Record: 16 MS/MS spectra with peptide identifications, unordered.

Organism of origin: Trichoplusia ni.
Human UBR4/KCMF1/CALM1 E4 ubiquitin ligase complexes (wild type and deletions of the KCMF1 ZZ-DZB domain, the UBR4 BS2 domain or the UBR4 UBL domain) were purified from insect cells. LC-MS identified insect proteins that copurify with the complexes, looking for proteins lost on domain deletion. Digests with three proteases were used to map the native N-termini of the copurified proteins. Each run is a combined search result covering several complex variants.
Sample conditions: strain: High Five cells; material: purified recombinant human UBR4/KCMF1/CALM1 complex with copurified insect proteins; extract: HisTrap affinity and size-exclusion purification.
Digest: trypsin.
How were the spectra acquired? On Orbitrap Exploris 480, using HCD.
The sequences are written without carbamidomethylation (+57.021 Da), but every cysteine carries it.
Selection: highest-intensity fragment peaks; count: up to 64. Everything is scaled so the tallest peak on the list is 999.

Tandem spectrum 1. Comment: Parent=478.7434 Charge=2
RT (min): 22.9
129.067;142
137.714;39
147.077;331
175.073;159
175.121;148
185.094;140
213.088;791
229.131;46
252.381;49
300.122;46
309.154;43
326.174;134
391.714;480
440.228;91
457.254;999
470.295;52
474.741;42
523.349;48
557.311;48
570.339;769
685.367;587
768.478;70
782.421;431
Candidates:
* SSPDLPNAR - 99%
Share of listed intensity explained: 91% | Bond coverage: 5 of 8 | Stretches of unproven order: P6-A8
Annotated peaks: 457.25 y_4, 213.09 int(PD), 570.34 y_5, 685.37 y_6, 391.71 y_7^2, 782.42 y_7, 147.08 a_2, 175.07 b_2, 175.12 y_1, 185.09 int(SP), 326.17 int(PDL), 440.23 y_4-NH3, 229.13 y_4^2, 300.12 int(SPD)

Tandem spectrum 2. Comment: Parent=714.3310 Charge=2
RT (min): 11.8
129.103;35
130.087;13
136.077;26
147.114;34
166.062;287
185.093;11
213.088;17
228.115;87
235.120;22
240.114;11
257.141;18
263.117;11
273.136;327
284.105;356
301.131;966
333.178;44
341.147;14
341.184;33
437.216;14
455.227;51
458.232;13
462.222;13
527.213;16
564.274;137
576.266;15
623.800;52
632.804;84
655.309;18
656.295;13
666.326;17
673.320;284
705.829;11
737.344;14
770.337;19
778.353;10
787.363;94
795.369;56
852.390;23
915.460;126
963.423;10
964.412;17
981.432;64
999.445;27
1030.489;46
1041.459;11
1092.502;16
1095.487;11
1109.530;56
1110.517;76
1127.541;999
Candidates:
* YHPDKNPNEGEK - 99%
Share of listed intensity explained: 78% | Bond coverage: 10 of 11 | Stretches of unproven order: G10-E11
Annotated peaks: 1127.54 y_10, 301.13 b_2, 273.14 a_2, 673.32 y_6, 564.27 y_10^2, 915.46 y_8, 787.36 y_7, 632.80 y_11^2, 1110.52 y_10-NH3, 1109.53 y_10-H2O, 623.80 y_11-H2O^2, 455.23 int(PDKN), 1030.49 y_9, 333.18 y_3, 129.10 y_1-H2O, 147.11 y_1, 341.18 int(PDK), 136.08 Imm-Y, 235.12 int(HP), 770.34 y_7-NH3, 655.31 y_6-H2O, 213.09 int(PD), 666.33 int(PDKNPN), 527.21 int(PNEGE), 576.27 y_5, 341.15 int(PNE), 737.34 b_6-H2O, 656.30 y_6-NH3, 462.22 y_4, 130.09 y_1-NH3, 458.23 y_8^2, 185.09 int(PD-CO), 1095.49 b_9, 705.83 parent-NH3^2

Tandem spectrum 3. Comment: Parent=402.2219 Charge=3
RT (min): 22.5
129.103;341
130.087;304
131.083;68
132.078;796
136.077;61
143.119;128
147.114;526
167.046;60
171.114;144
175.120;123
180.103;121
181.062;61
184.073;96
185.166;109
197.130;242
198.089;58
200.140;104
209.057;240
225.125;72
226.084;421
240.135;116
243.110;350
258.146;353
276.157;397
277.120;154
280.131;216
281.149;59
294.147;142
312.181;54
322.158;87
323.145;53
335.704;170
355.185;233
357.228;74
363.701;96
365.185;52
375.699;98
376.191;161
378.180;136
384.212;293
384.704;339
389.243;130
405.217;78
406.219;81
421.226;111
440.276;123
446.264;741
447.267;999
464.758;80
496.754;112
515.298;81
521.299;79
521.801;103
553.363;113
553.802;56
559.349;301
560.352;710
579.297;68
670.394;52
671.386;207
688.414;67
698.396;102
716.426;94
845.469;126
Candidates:
* VLM[Oxidation]EYIHRK - 90%
Share of listed intensity explained: 16% | Bond coverage: 6 of 8 | Stretches of unproven order: V1-L2, H7-R8
Annotated peaks: 147.11 y_1, 129.10 y_1-H2O, 130.09 y_1-NH3, 845.47 y_6, 440.28 y_3, 553.36 y_4, 496.75 y_7^2, 185.17 a_2, 716.43 y_5, 464.76 y_7-CH4SO^2, 136.08 Imm-Y

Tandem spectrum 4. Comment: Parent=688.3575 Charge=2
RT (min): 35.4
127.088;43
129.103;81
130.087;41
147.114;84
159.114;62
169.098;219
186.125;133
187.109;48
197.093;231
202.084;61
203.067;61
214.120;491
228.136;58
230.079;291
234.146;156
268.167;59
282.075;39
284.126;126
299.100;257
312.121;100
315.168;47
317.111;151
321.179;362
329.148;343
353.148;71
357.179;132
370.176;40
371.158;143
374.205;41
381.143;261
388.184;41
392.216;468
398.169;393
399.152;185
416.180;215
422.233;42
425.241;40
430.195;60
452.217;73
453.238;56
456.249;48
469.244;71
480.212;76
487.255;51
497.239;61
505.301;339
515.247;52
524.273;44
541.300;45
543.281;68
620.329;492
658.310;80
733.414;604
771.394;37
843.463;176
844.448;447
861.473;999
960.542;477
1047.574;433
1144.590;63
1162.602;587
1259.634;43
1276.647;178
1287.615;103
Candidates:
* VNDSVQLDIASSK - 99%
Share of listed intensity explained: 87% | Bond coverage: 12 of 12 | Stretches of unproven order: none
Annotated peaks: 861.47 y_8, 733.41 y_7, 1162.60 y_11, 620.33 y_6, 214.12 b_2, 960.54 y_9, 392.22 y_4, 844.45 y_8-NH3, 1047.57 y_10, 398.17 b_4-H2O, 321.18 y_3, 329.15 b_3, 505.30 y_5, 230.08 int(ND), 299.10 int(NDS-H2O), 197.09 b_2-NH3, 169.10 int(SV-H2O), 416.18 b_4, 399.15 b_4-NH3, 1276.65 y_12, 843.46 y_8-H2O, 234.15 y_2, 317.11 int(NDS), 186.13 a_2, 357.18 int(QLD), 312.12 b_3-NH3, 147.11 y_1, 129.10 y_1-H2O, 1144.59 y_11-H2O, 159.11 int(SV-CO), 203.07 int(DS), 202.08 int(ND-CO), 497.24 b_5-H2O, 430.20 int(DSVQ), 228.14 int(VQ), 515.25 b_5, 487.26 a_5, 456.25 int(VQLD), 187.11 int(SV), 315.17 int(SVQ), 422.23 y_8-H2O^2, 374.21 y_4-H2O, 130.09 y_1-NH3, 388.18 a_4

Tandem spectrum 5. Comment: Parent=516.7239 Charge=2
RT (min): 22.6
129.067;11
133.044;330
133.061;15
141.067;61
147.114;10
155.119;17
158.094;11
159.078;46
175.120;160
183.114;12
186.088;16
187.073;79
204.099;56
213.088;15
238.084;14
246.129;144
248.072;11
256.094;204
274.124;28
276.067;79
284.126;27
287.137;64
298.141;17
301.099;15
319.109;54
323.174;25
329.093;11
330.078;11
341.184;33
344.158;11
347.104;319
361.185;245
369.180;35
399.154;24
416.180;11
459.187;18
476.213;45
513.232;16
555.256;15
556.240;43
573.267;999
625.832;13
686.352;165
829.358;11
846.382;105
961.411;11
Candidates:
* ADCLPDADR - 99%
Share of listed intensity explained: 84% | Bond coverage: 7 of 8 | Stretches of unproven order: A7-D8
Annotated peaks: 573.27 y_5, 133.04 Imm-C(cam), 347.10 b_3, 361.19 y_3, 686.35 y_6, 175.12 y_1, 246.13 int(CL-CO), 846.38 y_7, 187.07 b_2, 276.07 int(DC), 287.14 y_5^2, 319.11 a_3, 159.08 a_2, 476.21 y_4, 556.24 y_5-NH3, 274.12 int(CL), 284.13 int(PDA), 399.15 int(PDAD), 459.19 y_4-NH3, 213.09 int(PD), 555.26 y_5-H2O, 329.09 b_3-H2O, 961.41 y_8, 829.36 y_7-NH3, 158.09 y_1-NH3, 248.07 int(DC-CO), 344.16 y_3-NH3

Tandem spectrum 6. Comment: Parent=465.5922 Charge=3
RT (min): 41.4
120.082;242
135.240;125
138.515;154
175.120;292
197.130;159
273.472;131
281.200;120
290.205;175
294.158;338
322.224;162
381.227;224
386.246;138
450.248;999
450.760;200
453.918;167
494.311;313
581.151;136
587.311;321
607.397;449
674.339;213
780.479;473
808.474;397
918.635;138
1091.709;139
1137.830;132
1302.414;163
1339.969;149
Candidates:
* [Gln->pyro-Glu]-QLRLINSHFQR - 99%
Share of listed intensity explained: 66% | Bond coverage: 7 of 10 | Stretches of unproven order: Q1-R3, F9-Q10
Annotated peaks: 450.25 y_3, 780.48 a_7, 607.40 b_5, 808.47 b_7, 294.16 y_4^2, 587.31 y_4, 494.31 b_4, 175.12 y_1, 120.08 Imm-F, 381.23 b_3, 674.34 y_5, 197.13 a_2

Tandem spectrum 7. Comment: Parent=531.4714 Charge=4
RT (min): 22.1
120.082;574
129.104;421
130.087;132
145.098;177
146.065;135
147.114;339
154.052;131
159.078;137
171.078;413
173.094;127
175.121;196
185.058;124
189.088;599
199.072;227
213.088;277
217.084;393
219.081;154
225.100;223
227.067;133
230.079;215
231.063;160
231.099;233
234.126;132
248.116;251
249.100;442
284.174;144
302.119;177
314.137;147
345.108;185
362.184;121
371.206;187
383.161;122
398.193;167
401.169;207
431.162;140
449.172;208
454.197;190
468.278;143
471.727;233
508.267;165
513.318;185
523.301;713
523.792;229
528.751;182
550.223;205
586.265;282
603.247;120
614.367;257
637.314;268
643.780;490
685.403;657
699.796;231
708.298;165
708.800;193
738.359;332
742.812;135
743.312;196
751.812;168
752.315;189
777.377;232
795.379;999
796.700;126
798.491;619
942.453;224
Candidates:
* MSTETASEDDNFGTEHSHK - 99%
Share of listed intensity explained: 47% | Bond coverage: 16 of 18 | Stretches of unproven order: M1-S2, T3-E4
Annotated peaks: 795.38 y_7, 120.08 Imm-F, 643.78 y_11^2, 129.10 y_1-H2O, 147.11 y_1, 738.36 y_6, 586.27 y_10^2, 637.31 y_5, 471.73 y_8^2, 777.38 y_7-H2O, 699.80 y_12-NH3^2, 942.45 y_8, 449.17 b_4, 550.22 b_5, 743.31 y_13-NH3^2, 752.32 y_13^2 13C, 371.21 y_3, 345.11 int(DDN), 528.75 y_9^2, 302.12 b_3-H2O, 751.81 y_13^2, 398.19 y_7^2, 708.30 b_7, 508.27 y_4, 219.08 b_2, 284.17 y_2, 431.16 b_4-H2O, 742.81 y_13-H2O^2, 130.09 y_1-NH3, 603.25 b_6-H2O

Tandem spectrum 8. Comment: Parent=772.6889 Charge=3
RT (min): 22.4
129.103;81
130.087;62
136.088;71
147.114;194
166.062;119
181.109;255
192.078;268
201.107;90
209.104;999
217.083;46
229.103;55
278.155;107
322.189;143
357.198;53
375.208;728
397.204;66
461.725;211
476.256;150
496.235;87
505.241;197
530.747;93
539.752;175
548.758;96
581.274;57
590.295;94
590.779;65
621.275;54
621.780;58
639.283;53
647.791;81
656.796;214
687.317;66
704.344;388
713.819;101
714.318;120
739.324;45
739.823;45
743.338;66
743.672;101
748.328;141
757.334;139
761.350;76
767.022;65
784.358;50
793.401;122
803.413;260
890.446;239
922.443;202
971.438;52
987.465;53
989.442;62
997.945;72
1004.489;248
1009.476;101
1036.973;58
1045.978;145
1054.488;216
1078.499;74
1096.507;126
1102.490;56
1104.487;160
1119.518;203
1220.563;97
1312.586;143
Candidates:
* AHLDRAEESSTDNSVNNTPMK - 99%
Share of listed intensity explained: 84% | Bond coverage: 16 of 20 | Stretches of unproven order: A1-H2, D4-E7
Annotated peaks: 209.10 b_2, 375.21 y_3, 704.34 y_6, 803.41 y_7, 181.11 a_2, 1004.49 y_9, 890.45 y_8, 1054.49 y_19^2, 656.80 b_12^2, 461.73 b_8^2, 1119.52 y_10, 922.44 b_8, 505.24 b_9^2, 147.11 y_1, 539.75 b_10-H2O^2, 476.26 y_4, 1045.98 y_19-NH3^2, 1312.59 b_12, 322.19 b_3, 748.33 b_14-H2O^2, 757.33 b_14^2, 1096.51 b_10, 793.40 b_7, 714.32 b_13^2 13C, 278.16 y_2, 1009.48 b_9, 713.82 b_13^2, 1220.56 y_11, 548.76 b_10^2, 590.30 y_5, 201.11 int(PM-CO), 496.24 b_9-H2O^2, 129.10 y_1-H2O, 647.79 b_12-H2O^2, 1078.50 b_10-H2O, 997.95 y_18^2, 687.32 y_6-NH3, 397.20 b_7^2, 767.02 parent-NH3^3, 130.09 y_1-NH3, 1102.49 y_10-NH3, 229.10 int(PM), 357.20 y_3-H2O, 987.47 y_9-NH3, 971.44 b_18^2, 217.08 int(ES)

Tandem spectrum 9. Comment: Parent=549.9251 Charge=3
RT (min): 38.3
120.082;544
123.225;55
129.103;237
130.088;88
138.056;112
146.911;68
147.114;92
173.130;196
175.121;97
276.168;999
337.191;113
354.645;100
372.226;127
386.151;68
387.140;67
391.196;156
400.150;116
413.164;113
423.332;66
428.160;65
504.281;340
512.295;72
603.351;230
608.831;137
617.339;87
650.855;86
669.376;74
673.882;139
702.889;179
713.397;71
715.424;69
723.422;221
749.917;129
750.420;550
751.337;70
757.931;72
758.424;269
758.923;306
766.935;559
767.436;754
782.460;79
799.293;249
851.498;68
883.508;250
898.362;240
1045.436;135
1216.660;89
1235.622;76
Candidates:
* AM[Oxidation]GHPCEVFVIDTR - 98%
Share of listed intensity explained: 42% | Bond coverage: 8 of 13 | Stretches of unproven order: A1-H4, P5-E7
Annotated peaks: 276.17 y_2, 750.42 y_6, 120.08 Imm-F, 504.28 y_4, 799.29 b_7, 898.36 b_8, 603.35 y_5, 391.20 y_3, 1045.44 b_9, 400.15 b_7^2, 413.16 b_4, 175.12 y_1, 1235.62 y_10

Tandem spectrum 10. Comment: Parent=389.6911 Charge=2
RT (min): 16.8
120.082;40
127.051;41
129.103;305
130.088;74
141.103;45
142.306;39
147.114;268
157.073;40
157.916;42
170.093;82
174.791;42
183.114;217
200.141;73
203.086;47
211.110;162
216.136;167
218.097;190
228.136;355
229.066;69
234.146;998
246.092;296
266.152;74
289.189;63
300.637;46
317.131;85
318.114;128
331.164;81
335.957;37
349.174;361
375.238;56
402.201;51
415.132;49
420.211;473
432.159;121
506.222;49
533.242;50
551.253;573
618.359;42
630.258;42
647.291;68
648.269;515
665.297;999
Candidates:
* INMADSK - 99%
Share of listed intensity explained: 85% | Bond coverage: 6 of 6 | Stretches of unproven order: none
Annotated peaks: 665.30 y_6, 234.15 y_2, 551.25 y_5, 648.27 y_6-NH3, 420.21 y_4, 349.17 y_3, 228.14 b_2, 129.10 y_1-H2O, 246.09 int(NM), 147.11 y_1, 218.10 int(NM-CO), 216.14 y_2-H2O, 211.11 b_2-NH3, 318.11 int(MAD), 432.16 int(NMAD), 317.13 int(NMA), 331.16 y_3-H2O, 130.09 y_1-NH3, 200.14 a_2, 647.29 y_6-H2O, 402.20 y_4-H2O, 533.24 y_5-H2O, 203.09 int(MA)

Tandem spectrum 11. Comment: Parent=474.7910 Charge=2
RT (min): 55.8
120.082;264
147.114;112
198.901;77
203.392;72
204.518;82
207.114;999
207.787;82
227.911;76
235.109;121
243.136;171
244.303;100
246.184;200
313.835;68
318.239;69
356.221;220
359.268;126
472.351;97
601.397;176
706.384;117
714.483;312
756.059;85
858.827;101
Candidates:
* SFLEILVK - 99%
Share of listed intensity explained: 75% | Bond coverage: 6 of 7 | Stretches of unproven order: S1-F2
Annotated peaks: 207.11 a_2, 714.48 y_6, 120.08 Imm-F, 356.22 int(LEI), 246.18 y_2, 601.40 y_5, 243.14 int(LE), 359.27 y_3, 235.11 b_2, 147.11 y_1, 472.35 y_4

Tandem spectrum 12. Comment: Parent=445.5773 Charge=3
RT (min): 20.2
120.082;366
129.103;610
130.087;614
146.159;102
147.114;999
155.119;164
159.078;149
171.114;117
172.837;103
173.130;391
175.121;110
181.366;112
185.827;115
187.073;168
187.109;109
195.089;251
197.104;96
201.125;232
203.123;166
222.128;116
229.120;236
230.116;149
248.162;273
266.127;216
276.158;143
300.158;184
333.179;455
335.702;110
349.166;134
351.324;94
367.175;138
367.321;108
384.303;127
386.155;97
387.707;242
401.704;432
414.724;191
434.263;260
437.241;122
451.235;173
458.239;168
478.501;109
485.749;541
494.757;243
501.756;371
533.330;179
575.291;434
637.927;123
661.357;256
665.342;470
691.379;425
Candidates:
* HGATIANHVSVTK - 99%
Share of listed intensity explained: 53% | Bond coverage: 9 of 12 | Stretches of unproven order: H1-G2, I5-N7
Annotated peaks: 147.11 y_1, 130.09 y_1-NH3, 129.10 y_1-H2O, 485.75 b_10-H2O^2, 665.34 b_7, 401.70 b_8^2, 173.13 int(VT-CO), 248.16 y_2, 434.26 y_4, 195.09 b_2, 494.76 b_10^2, 201.13 int(VT), 266.13 b_3, 533.33 y_5, 451.24 b_9^2, 230.12 int(GAT), 367.18 b_4, 349.17 b_4-H2O, 335.70 y_6^2, 187.11 int(VS)

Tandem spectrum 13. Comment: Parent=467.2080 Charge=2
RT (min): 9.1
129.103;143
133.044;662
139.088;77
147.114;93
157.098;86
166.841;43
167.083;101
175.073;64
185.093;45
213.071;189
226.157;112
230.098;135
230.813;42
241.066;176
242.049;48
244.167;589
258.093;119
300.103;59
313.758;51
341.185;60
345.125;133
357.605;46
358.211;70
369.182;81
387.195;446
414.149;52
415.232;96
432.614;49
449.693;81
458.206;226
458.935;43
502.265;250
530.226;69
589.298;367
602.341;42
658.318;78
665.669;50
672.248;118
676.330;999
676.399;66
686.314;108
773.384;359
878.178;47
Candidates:
* CPSSSGNPK - 99%
Share of listed intensity explained: 81% | Bond coverage: 8 of 8 | Stretches of unproven order: none
Annotated peaks: 676.33 y_7, 133.04 a_1, 244.17 y_2, 387.20 y_8^2, 589.30 y_6, 773.38 y_8, 502.27 y_5, 458.21 parent-H2O^2, 129.10 y_1-H2O, 230.10 a_2, 345.13 b_3, 258.09 b_2, 672.25 b_7-H2O, 226.16 y_2-H2O, 167.08 int(PS-H2O), 415.23 y_4, 147.11 y_1, 157.10 int(PS-CO), 658.32 y_7-H2O, 358.21 y_3, 530.23 int(PSSSGN), 175.07 int(SS), 341.19 y_3-NH3, 414.15 b_4-H2O, 185.09 int(PS)

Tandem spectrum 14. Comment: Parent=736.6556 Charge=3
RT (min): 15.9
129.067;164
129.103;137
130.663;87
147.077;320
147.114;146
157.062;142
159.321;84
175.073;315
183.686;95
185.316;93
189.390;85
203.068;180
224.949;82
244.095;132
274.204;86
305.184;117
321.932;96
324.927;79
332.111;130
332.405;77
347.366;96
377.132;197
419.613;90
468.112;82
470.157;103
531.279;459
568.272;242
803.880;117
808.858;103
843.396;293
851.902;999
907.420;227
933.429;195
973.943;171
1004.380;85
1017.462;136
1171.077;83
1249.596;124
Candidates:
* SSSDEPNQNSTKDESAPESAK - 90%
Share of listed intensity explained: 69% | Bond coverage: 9 of 20 | Stretches of unproven order: P6-N9, S10-K12, D13-A16, P17-E18, S19-A20
Annotated peaks: 851.90 y_16^2, 531.28 y_5, 147.08 a_2, 175.07 b_2, 843.40 y_16-NH3^2, 907.42 y_17-H2O^2, 377.13 b_4, 933.43 y_9, 203.07 int(SD), 973.94 y_18^2, 147.11 y_1, 157.06 b_2-H2O, 129.10 y_1-H2O, 1017.46 y_19^2, 244.10 b_3-H2O, 332.11 int(SDE), 1249.60 y_12, 305.18 y_3

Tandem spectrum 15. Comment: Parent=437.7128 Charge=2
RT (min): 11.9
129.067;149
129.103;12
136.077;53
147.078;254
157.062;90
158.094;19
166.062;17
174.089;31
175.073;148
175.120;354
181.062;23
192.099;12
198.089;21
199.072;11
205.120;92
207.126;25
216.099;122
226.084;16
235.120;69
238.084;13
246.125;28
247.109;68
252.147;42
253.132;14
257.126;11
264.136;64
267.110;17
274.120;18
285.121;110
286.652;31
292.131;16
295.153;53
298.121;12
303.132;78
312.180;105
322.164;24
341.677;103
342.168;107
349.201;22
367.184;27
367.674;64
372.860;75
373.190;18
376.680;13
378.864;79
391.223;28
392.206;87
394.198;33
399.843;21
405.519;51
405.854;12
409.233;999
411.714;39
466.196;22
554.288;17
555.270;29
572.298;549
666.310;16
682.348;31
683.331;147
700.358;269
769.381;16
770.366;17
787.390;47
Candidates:
* SSQYPHR - 99%
Share of listed intensity explained: 77% | Bond coverage: 6 of 6 | Stretches of unproven order: none
Annotated peaks: 409.23 y_3, 572.30 y_4, 175.12 y_1, 700.36 y_5, 147.08 a_2, 175.07 b_2, 683.33 y_5-NH3, 216.10 int(SQ), 285.12 b_3-H2O, 342.17 y_5-NH3^2, 312.18 y_2, 157.06 b_2-H2O, 392.21 y_3-NH3, 303.13 b_3, 235.12 int(PH), 264.14 int(QY-CO), 136.08 Imm-Y, 295.15 y_2-NH3, 787.39 y_6, 394.20 y_6^2, 286.65 y_4^2, 555.27 y_4-NH3, 391.22 y_3-H2O, 207.13 int(PH-CO), 466.20 b_4, 198.09 int(SQ-H2O), 158.09 y_1-NH3, 554.29 y_4-H2O, 770.37 y_6-NH3, 769.38 y_6-H2O, 292.13 int(QY)

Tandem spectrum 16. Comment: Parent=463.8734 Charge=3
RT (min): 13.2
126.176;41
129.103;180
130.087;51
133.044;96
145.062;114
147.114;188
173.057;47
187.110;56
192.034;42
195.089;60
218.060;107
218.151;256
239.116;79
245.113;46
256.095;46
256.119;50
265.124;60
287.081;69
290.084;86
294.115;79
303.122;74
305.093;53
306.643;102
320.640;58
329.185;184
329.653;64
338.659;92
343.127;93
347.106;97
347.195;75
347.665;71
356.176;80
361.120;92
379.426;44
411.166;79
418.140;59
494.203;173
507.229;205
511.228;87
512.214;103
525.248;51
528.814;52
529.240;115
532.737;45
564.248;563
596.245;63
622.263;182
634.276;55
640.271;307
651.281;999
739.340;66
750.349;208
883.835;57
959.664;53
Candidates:
* DGTHTQVSGCEAK - 99%
Share of listed intensity explained: 76% | Bond coverage: 10 of 12 | Stretches of unproven order: D1-G2, T3-H4
Annotated peaks: 651.28 y_6, 564.25 y_5, 640.27 b_6, 218.15 y_2, 750.35 y_7, 507.23 y_4, 147.11 y_1, 329.19 y_3-H2O, 622.26 b_12^2, 129.10 y_1-H2O, 494.20 b_5-H2O, 145.06 a_2, 218.06 int(GC), 512.21 b_5, 347.11 int(GCE), 133.04 Imm-C(cam), 361.12 int(CEA), 290.08 int(CE), 411.17 b_4, 239.12 int(TH), 347.20 y_3, 287.08 int(SGC-H2O), 739.34 b_7, 418.14 int(GCEA), 320.64 b_6^2, 187.11 int(VS), 305.09 int(SGC), 130.09 y_1-NH3, 173.06 b_2, 245.11 y_4-H2O^2, 256.10 b_3-H2O